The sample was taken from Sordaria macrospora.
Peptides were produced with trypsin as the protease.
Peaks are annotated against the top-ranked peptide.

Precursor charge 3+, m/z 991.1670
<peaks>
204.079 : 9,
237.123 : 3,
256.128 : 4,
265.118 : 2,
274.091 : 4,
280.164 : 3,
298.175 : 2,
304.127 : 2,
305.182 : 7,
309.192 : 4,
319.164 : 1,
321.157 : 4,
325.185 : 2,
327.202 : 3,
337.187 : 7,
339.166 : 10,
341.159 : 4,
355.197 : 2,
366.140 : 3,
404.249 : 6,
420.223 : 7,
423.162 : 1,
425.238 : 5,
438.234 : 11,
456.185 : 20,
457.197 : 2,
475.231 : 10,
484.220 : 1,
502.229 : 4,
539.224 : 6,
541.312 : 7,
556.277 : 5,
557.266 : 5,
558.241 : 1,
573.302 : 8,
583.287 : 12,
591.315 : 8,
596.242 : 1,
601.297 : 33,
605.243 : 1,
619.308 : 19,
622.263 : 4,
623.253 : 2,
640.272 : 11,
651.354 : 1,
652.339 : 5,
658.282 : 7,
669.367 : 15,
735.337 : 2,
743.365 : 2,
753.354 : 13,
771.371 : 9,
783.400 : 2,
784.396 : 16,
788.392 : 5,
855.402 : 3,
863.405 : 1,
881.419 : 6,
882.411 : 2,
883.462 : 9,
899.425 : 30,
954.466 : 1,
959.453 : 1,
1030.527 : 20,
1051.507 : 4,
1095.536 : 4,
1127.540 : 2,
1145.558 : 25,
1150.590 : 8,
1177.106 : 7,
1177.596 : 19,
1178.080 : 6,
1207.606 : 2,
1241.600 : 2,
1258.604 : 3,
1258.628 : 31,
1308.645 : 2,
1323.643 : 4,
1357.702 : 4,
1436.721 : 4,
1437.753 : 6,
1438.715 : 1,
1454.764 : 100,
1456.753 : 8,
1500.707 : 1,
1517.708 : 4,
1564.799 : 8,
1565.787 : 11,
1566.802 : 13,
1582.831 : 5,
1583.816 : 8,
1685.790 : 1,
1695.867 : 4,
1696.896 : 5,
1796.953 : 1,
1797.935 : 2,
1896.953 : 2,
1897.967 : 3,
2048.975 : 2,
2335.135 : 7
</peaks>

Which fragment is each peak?
305.182 y3 | 404.249 y4 | 541.312 y5 | 669.367 y6 | 784.396 y7 | 883.462 y8 | 1030.527 y9 | 1145.558 y10 | 1258.628 y11 | 1357.702 y12 | 1454.764 y13 | 1582.831 y14 | 1796.953 y16 | 1177.106 y21^2 | 265.118 b2 | 619.308 b6 | 959.453 b9 | 1517.708 b14 | 651.354 y6-18 | 652.339 y6-17 | 1127.540 y10-18 | 1241.600 y11-17 | 1437.753 y13-17 | 1564.799 y14-18 | 1565.787 y14-17 | 783.400 y14-17^2 | 304.127 b3-18 | 502.229 b5-18 | 601.297 b6-18 | 1500.707 b14-17 | 237.123 a2 | 591.315 a6 | 256.128 int TGP | 280.164 int PTV-18 | 298.175 int PTV | 325.185 int QPV | 341.159 int PGW | 355.197 int GPTV | 425.238 int PVLD | 456.185 int PGWD | 658.282 int PGWDTT | 1566.802 y14-17 isotope

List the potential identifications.
1) YTGPTVPGWDTTIQPVLDFVDQHVGTK (prob. 99%)

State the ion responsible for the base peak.
mz=1454.764; ion=y13; description=the last 13 residues (PVLDFVDQHVGTK), charge 1+

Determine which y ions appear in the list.
y3, y4, y5, y6, y7, y8, y9, y10, y11, y12, y13, y14, y16 and y21.

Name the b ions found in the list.
b2, b6, b9 and b14.